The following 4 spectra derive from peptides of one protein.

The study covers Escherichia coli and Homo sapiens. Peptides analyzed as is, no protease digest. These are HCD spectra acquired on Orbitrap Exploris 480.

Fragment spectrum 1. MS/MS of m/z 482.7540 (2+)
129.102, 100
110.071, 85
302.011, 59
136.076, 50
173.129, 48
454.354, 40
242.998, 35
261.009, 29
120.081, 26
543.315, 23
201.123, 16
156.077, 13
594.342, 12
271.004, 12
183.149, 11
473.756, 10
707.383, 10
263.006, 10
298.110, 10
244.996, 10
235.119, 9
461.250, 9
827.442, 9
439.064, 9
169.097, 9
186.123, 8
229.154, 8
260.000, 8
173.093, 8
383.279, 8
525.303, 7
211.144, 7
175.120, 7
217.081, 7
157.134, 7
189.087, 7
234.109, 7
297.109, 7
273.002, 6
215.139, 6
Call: HPLVFHTN, probability 95%
Ions assigned:
* 110.071 = imm(H)
* 120.081 = imm(F)
* 594.342 = b_5
* 473.756 = p-H2O 2+
* 235.119 = b_2
* 827.442 = y_7
* 217.081 = y_2-NH3
* 234.109 = y_2

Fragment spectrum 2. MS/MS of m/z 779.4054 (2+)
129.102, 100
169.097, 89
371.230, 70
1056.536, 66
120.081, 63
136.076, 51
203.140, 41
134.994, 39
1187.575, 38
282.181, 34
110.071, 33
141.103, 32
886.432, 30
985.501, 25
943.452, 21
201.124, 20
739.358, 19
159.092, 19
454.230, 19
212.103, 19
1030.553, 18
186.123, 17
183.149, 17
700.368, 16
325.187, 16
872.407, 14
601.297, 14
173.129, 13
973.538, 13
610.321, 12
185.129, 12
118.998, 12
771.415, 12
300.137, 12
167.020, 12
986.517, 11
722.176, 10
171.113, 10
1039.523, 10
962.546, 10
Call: IGDPNLEFVAMPALA, probability 99%
Ions assigned:
* 371.230 = y_4
* 1056.536 = b_10
* 120.081 = imm(F)
* 203.140 = y_2
* 1187.575 = b_11
* 282.181 = int(PAL)
* 886.432 = b_8
* 985.501 = b_9
* 739.358 = b_7
* 454.230 = int(PNLE)
* 700.368 = int(PNLEFV)
* 325.187 = int(PNL)
* 601.297 = int(PNLEF)
* 610.321 = b_6
* 185.129 = y_2-H2O
* 300.137 = int(AMP)
* 171.113 = b_2

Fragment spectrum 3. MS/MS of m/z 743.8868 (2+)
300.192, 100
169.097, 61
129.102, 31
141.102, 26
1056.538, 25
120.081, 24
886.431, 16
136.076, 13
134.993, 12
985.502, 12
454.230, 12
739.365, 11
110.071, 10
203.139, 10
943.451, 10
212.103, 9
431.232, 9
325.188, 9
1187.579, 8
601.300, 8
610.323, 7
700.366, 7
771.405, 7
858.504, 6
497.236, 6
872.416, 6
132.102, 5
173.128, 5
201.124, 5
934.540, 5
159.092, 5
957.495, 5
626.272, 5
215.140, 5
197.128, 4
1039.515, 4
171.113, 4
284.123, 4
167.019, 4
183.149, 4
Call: IGDPNLEFVAMPAL, probability 99%
Ions assigned:
* 300.192 = y_3
* 169.097 = int(PA)
* 141.102 = int(PA-CO)
* 1056.538 = b_10
* 120.081 = imm(F)
* 886.431 = b_8
* 985.502 = b_9
* 454.230 = int(PNLE)
* 739.365 = b_7
* 203.139 = y_2
* 212.103 = int(PN)
* 431.232 = y_4
* 325.188 = int(PNL)
* 1187.579 = b_11
* 601.300 = int(PNLEF)
* 610.323 = b_6
* 700.366 = int(PNLEFV)
* 497.236 = b_5
* 132.102 = y_1
* 1039.515 = b_10-NH3
* 171.113 = b_2

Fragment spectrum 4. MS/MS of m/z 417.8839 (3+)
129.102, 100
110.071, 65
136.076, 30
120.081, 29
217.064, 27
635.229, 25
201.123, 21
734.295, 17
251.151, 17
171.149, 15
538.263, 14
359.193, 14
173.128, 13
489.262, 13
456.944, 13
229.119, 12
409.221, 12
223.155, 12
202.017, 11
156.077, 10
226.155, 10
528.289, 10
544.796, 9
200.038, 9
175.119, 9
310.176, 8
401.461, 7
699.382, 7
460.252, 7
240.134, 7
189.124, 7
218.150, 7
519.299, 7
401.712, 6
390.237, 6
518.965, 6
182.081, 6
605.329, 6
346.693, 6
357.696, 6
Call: HLTGEFEKKY, probability 99%
Ions assigned:
* 110.071 = imm(H)
* 136.076 = imm(Y)
* 120.081 = imm(F)
* 251.151 = b_2
* 538.263 = b_5
* 409.221 = b_4
* 223.155 = a_2
* 310.176 = y_2
* 182.081 = y_1
* 357.696 = y_5 2+

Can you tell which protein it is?
GTP-binding nuclear protein Ran (RAN, P62826, Homo sapiens).

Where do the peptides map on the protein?
HLTGEFEKKY (30-39), HPLVFHTN (48-55), IGDPNLEFVAMPAL (169-182), IGDPNLEFVAMPALA (169-183).

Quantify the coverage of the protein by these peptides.
The sequence coverage is 33 of 216 residues, equal to 15%.